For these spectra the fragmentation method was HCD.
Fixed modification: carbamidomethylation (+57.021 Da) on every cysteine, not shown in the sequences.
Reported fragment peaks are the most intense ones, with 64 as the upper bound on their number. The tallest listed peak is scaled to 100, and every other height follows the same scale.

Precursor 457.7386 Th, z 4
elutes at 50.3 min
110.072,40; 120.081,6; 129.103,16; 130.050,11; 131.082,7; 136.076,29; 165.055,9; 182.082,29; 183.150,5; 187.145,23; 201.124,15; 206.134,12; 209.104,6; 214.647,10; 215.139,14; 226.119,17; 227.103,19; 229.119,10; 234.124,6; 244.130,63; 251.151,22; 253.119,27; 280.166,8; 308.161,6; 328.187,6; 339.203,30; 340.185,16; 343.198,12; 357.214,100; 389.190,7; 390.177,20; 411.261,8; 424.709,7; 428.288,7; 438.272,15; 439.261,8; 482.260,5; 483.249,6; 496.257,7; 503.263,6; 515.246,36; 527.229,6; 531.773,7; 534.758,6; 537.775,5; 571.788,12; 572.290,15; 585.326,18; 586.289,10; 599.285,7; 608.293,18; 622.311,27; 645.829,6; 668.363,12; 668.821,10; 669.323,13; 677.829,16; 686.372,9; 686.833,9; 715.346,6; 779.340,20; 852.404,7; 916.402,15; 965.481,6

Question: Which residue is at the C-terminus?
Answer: Tyrosine [Y].

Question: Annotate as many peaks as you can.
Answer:
y1 +Y 182.082
y2 +A 253.119
y3 +H 390.177
y4 +I 503.263
y6 +EM(+15.99) 779.340
y7 +H 916.402
y8(2+) +L 515.246
y9(2+) +L 571.788
y10(2+) +T 622.311
y11(2+) +E 686.833
b2 +KD 244.130
b3 +L 357.214
b5 +VE 585.326
b6 +T 686.372
y6-CH4SO 715.346
y7-CH4SO 852.404
y8-CH4SO 965.481
y8-CH4SO(2+) 483.249
y11-H2O(2+) 677.829
b2-H2O 226.119
b2-NH3 227.103
b3-H2O 339.203
b3-NH3 340.185
b4-H2O 438.272
b4-NH3 439.261
b6-H2O 668.363
internal TL-CO 187.145
internal DL-CO 201.124
internal HA 209.104
internal TL 215.139
internal DL 229.119
internal LH 251.151
internal DLV 328.187
internal LHEM(+15.99) 527.229
Imm-H 110.072
Imm-Y 136.076
y9(2+) iso1 572.290

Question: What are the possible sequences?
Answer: KDLVETLLHEM(+15.99)IHAY (confidence 99%)

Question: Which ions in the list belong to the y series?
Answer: y1, y2, y3, y4, y6, y7, y8, y9, y10 and y11.